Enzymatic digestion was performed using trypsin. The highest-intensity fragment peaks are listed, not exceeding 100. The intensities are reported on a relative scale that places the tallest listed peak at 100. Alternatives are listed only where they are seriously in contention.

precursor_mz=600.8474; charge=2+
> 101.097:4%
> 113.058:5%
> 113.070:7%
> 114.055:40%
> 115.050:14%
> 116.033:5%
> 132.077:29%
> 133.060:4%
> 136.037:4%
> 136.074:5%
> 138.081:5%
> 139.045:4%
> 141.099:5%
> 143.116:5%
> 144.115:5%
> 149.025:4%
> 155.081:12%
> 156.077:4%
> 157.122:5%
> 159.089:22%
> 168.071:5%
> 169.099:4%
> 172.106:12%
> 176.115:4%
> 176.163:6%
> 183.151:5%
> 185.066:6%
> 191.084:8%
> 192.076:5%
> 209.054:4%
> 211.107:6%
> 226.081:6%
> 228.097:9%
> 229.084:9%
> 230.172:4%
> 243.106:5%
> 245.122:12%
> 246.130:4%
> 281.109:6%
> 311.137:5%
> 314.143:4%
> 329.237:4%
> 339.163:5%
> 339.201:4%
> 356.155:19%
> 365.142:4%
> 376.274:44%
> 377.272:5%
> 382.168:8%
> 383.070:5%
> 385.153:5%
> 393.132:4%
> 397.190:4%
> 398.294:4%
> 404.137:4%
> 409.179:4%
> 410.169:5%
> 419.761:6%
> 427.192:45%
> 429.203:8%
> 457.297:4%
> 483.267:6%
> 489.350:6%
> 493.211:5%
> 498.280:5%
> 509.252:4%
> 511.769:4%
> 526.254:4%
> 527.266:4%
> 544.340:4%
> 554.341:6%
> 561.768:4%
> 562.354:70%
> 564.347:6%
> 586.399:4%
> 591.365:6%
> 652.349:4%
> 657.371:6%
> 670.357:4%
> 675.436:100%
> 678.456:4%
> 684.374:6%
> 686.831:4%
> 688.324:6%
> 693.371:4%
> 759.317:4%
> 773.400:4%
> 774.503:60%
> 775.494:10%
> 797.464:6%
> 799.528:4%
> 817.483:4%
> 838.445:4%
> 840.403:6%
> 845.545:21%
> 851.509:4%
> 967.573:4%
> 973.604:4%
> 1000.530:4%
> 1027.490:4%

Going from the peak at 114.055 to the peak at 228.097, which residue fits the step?
Here the gap is 114.042, a match for asparagine (N) with its residue mass of 114.043.

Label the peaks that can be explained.
376.27  y1
562.35  y2
675.44  y3
774.50  y4
845.55  y5
973.60  y6
114.06  b1
228.10  b2
356.16  b3
427.19  b4
544.34  y2-H2O
409.18  b4-H2O
410.17  b4-NH3
243.11  internal NQ
314.14  internal NQA
159.09  Imm-W

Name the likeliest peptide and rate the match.
(+42.01)-ANQAVIWK(+229.16)
Match probability: 99%

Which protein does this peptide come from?
NADPH dependent alkenal/alkenone reductase (HaLaN_08392, A0A699YTU6, Haematococcus lacustris), residues 2 to 9.